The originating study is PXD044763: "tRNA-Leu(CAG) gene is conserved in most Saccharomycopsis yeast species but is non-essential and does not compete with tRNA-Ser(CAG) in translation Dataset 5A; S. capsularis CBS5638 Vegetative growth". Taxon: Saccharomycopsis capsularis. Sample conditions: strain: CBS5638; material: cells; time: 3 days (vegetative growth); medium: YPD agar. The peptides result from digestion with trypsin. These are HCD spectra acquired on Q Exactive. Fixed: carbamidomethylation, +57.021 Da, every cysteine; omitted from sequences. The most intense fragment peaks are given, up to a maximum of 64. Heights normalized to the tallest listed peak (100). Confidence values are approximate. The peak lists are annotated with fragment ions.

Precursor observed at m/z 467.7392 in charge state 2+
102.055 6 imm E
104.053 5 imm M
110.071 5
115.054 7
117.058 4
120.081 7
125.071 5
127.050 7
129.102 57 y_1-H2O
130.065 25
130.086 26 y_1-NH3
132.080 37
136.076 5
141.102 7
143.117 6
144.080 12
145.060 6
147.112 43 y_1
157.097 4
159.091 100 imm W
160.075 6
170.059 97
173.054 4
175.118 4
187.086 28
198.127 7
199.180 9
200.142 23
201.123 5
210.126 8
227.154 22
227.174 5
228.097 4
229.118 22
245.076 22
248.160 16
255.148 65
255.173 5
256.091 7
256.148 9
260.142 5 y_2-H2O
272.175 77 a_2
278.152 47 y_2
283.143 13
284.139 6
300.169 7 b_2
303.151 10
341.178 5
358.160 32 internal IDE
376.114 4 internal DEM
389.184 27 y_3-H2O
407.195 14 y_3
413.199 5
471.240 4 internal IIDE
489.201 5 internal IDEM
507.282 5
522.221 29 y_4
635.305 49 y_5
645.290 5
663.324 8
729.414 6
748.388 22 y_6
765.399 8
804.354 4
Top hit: WIIDEMK
Conf.: near certain
Monoisotopic mass: 933.4630 Da
Precursor mass error: +0.9 ppm
Bond coverage: 6 of 6
Residues whose order the peaks leave open: none